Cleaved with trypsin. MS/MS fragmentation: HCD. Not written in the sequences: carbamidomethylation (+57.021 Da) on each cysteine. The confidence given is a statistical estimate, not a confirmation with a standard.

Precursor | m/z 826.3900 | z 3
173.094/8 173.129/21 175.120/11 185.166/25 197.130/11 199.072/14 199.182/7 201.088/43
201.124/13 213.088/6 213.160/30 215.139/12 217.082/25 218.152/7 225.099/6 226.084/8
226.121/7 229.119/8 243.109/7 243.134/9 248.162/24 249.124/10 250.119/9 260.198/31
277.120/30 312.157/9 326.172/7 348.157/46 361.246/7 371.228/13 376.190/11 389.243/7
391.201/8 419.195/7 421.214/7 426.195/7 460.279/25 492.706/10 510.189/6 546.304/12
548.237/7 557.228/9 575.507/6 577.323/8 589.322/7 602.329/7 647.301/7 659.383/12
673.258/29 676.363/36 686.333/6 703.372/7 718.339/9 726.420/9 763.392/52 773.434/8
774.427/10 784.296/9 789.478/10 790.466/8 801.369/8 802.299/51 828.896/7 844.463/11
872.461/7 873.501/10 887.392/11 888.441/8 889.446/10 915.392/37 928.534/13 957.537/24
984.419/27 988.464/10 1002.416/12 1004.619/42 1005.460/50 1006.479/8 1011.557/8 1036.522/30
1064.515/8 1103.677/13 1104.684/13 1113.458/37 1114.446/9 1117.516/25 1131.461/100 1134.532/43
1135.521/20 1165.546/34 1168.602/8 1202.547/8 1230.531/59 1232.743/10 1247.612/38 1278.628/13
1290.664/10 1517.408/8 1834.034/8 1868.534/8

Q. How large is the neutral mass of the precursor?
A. 2476.148 Da [(m/z − 1.00728) × 3].

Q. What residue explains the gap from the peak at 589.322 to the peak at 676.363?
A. A gap of 87.041 fits serine (S), residue mass 87.032.

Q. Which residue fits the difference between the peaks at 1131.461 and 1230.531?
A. The observed gap, 99.070, agrees with the residue mass of valine (V), 99.068.

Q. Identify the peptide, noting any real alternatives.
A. HSGFEDELSEVLENQSSQ(deam)AELK [99%]

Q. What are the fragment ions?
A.
173.094: int. Q(deam)A-28
173.129: int. LS-28
185.166: int. VL-28
199.072: int. SE-18
201.088: int. Q(deam)A
201.124: int. LS
213.160: int. VL
215.139: int. EL-28
217.082: int. SE
225.099: b2
229.119: int. EV
243.109: int. NQ
243.134: int. EL
249.124: int. FE-28
260.198: y2
277.120: int. FE
371.228: y3-18
389.243: y3
460.279: y4
492.706: b9-18^2+
557.228: b10-18^2+
589.322: y5
673.258: b6
676.363: y6
763.392: y7
784.296: b7-18
802.299: b7
887.392: a8
915.392: b8
984.419: b9-18
988.464: y9-17
1002.416: b9
1113.458: b10-18
1117.516: y10-17
1131.461: b10
1134.532: y10
1230.531: b11
1247.612: y11

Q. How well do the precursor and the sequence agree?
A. Expected m/z 826.3820; deviation +9.7 ppm.

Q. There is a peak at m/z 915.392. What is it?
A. Identity of m/z 915.392: b8 - the first 8 residues (HSGFEDEL), charge 1+.

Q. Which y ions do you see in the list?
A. y2, y3, y4, y5, y6, y7, y10 and y11.